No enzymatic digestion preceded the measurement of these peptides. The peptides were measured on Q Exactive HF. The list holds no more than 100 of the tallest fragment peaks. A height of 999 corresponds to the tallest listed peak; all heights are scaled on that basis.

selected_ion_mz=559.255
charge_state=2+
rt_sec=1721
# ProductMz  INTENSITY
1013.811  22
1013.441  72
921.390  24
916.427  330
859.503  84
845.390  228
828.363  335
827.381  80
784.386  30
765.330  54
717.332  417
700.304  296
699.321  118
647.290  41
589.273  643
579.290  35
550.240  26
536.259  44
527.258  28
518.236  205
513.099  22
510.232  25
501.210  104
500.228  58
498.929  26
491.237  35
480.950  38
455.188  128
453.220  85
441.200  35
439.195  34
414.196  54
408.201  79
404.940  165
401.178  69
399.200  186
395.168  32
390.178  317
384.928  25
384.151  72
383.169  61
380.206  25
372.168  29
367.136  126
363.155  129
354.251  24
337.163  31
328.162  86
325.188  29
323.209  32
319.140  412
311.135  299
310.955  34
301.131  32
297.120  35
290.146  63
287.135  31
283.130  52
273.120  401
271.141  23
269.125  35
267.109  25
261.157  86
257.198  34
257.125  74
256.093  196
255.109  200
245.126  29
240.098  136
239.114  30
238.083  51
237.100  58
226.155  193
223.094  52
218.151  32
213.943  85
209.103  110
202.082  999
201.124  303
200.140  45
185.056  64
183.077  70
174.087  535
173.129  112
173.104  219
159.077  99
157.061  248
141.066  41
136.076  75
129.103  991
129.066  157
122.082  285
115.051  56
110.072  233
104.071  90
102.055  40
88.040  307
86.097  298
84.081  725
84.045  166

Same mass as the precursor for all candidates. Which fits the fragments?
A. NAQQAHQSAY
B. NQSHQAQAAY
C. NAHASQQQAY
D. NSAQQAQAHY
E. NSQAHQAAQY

The peptide is NSAQQAQAHY (D). Count the b and y ions that match: 0 for A, 0 for B, 0 for C, 10 for D and 4 for E.

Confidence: 99%
Peak identities: immonium Q-NH3 at 84.045; immonium H at 110.072; immonium Y at 136.076; internal SA-H2O at 141.066; internal SA at 159.077; a2 at 174.087; b2-NH3 at 185.056; b2 at 202.082; internal AH at 209.103; a3 at 245.126; b3-H2O at 255.109; b3-NH3 at 256.093; internal QQ at 257.125; internal SAQ-H2O at 269.125; internal AQA at 271.141; b3 at 273.120; internal SAQ at 287.135; y2-H2O at 301.131; y2 at 319.140; internal AQQ at 328.162; internal QAH at 337.163; y3-H2O at 372.168; b4-H2O at 383.169; b4-NH3 at 384.151; y3 at 390.178; internal AQQA at 399.200; b4 at 401.178; internal AQAH at 408.201; y4-H2O at 500.228; y4-NH3 at 501.210; y4 at 518.236; y5 at 589.273; y6-NH3 at 700.304; y6 at 717.332; y7-NH3 at 828.363; y7 at 845.390; y8 at 916.427